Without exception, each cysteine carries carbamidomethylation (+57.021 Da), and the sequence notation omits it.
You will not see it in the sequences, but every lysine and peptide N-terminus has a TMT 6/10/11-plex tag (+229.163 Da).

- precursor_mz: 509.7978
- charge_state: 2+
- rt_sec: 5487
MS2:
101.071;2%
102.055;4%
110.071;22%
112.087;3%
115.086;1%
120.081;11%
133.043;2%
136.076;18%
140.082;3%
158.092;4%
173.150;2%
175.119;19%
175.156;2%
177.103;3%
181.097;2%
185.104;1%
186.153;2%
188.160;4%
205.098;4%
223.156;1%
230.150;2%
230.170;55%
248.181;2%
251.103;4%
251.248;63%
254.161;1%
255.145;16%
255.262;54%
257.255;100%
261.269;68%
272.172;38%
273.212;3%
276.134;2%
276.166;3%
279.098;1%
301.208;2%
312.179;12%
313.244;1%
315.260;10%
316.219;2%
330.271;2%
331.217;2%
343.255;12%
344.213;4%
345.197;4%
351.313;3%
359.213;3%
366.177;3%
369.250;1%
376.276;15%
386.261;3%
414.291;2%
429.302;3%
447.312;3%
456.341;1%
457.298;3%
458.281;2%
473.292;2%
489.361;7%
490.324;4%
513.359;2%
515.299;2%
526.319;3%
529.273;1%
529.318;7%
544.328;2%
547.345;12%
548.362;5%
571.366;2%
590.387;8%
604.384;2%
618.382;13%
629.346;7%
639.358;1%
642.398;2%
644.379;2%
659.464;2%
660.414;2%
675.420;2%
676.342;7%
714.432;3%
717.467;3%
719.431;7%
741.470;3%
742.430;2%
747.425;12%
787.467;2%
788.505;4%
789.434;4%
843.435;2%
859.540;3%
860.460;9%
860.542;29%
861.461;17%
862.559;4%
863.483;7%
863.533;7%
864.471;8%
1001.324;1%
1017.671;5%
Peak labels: 175.119 y1 | 272.172 y2 | 529.273 y5 | 676.342 y6 | 343.255 b1 | 490.324 b2 | 547.345 b3 | 618.382 b4 | 747.425 b5 | 158.092 y1-NH3 | 254.161 y2-H2O | 255.145 y2-NH3 | 315.260 a1 | 590.387 a4 | 719.431 a5 | 102.055 imm. E | 112.087 imm. R-NH3 | 120.081 imm. F | 230.170 cleaved tag
Best candidate: IFGAEPR
Reliability: almost certain
Other contenders: none found
Modified residues: only the fixed ones
Elemental formula: C44[13C]4H76N11[15N]O12
Monoisotopic mass: 1017.5810 Da
Share of listed intensity explained: 28%
Backbone bonds with an ion: 6 of 6
Source protein: H15 domain-containing protein (MGAL_10B093804, A0A8B6DHD7)
Protein positions: 234-240
Taxon: Mytilus galloprovincialis
Neutral mass: 1017.581 Da
Order taken from the database: none

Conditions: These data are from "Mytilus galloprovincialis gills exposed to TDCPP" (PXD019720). Species of origin: Mytilus galloprovincialis. Protease for the digest: trypsin. MS used: LTQ Orbitrap Elite.